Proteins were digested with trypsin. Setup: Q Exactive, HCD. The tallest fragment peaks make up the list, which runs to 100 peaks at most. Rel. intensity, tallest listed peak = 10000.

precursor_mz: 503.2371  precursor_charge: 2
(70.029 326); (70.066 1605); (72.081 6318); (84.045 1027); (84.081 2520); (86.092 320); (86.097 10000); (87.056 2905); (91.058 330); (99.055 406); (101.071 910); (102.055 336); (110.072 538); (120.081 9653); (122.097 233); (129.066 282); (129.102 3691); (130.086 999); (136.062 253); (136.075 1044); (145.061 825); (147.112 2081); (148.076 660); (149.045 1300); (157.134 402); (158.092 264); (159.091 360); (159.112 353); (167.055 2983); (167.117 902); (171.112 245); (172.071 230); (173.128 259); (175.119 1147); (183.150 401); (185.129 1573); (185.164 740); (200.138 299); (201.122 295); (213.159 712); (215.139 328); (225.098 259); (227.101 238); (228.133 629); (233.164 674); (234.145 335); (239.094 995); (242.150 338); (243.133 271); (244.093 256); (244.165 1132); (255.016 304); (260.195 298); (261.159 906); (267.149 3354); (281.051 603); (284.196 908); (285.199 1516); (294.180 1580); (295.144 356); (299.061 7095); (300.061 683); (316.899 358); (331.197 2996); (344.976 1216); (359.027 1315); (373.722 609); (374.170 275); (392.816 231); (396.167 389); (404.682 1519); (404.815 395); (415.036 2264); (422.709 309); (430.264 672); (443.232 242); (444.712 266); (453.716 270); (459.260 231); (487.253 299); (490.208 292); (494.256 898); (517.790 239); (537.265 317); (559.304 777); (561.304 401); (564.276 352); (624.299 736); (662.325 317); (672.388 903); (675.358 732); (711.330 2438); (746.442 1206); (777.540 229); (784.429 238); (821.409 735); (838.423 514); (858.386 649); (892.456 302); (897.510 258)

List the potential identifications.
FFSSGADFK (confidence 99%)

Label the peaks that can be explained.
y1 147.112, y2 294.180, y5 537.265, y6 624.299, y7 711.330, b2 295.144, y1-18 129.102, y1-17 130.086, a2 267.149, int(GAD) 244.093, K-17 immonium 84.081, F immonium 120.081

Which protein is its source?
3,2-trans-enoyl-CoA isomerase (ECI1, Q05871), residues 65 to 73.